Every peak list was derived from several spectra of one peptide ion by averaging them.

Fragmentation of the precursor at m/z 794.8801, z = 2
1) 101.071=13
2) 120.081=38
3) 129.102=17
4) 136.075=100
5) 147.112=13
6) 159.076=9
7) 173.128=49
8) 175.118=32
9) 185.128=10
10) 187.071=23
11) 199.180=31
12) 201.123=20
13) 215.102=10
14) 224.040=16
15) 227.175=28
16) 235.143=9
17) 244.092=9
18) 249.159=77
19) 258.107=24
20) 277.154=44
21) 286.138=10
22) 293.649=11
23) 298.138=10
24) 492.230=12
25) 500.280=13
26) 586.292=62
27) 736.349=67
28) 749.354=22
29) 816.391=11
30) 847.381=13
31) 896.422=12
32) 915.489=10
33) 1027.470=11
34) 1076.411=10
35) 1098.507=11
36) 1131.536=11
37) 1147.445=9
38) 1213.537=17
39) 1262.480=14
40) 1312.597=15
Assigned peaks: 147.112 -> y1, 492.230 -> y4, 736.349 -> y6, 1027.470 -> y8, 1098.507 -> y9, 1213.537 -> y10, 1312.597 -> y11, 277.154 -> b2, 129.102 -> y1-H2O, 847.381 -> y7-NH3, 249.159 -> a2, 159.076 -> int(DA-CO), 187.071 -> int(DA), 215.102 -> int(VD), 286.138 -> int(VDA), 101.071 -> immonium Q, 120.081 -> immonium F, 136.075 -> immonium Y
Candidates: {"IYVDAYQPFSEEK": "almost certain"}
Modified residues: none
Protein's organism: Escherichia coli

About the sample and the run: Derived from Escherichia coli. Fragmentation by HCD.